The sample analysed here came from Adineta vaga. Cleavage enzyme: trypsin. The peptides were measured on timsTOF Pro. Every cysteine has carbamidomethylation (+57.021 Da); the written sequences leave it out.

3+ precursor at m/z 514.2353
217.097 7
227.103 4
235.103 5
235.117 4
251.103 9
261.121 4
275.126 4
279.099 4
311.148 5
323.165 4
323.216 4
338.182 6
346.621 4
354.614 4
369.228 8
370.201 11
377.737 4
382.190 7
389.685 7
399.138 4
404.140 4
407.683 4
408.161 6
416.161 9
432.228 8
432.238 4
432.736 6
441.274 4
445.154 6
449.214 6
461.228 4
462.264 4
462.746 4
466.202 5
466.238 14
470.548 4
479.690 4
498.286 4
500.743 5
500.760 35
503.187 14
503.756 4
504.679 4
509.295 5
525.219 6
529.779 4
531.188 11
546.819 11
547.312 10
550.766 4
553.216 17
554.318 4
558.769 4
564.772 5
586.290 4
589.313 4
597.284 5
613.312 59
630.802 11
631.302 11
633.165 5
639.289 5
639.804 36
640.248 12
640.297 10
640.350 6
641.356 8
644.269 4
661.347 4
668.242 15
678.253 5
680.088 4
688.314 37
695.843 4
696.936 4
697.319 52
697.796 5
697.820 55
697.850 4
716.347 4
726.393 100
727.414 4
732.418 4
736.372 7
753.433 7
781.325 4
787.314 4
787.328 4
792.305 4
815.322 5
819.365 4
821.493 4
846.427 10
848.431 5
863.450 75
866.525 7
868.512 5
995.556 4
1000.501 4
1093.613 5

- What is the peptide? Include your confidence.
    FDYDHHIFQYR | 0.99

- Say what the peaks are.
  y(2)+ 338.182, y(3)+ 466.238, y(4)+ 613.312, y(5)+ 726.393, y(6)+ 863.450, y(6)++ 432.228, y(7)+ 1000.501, y(7)++ 500.760, y(9)++ 639.804, y(10)++ 697.319, b(5)+ 678.253, b(6)+ 815.322, b(6)++ 408.161, y(3)-NH3+ 449.214, y(6)-NH3+ 846.427, y(9)-H2O++ 630.802, y(10)-H2O++ 688.314, a(2)+ 235.103, a(6)+ 787.314, internal DY-CO 251.103, internal HH 275.126, internal DY 279.099, internal YDHH 553.216, y(9)-H2O++ iso1 631.302, y(10)++ iso1 697.820

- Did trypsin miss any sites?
  Count: 0.

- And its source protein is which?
  Chorein N-terminal domain-containing protein (XAT740_LOCUS38313, A0A815RME5, Adineta ricciae), residues 55 to 65 (not unique: other genes encoding it, 7).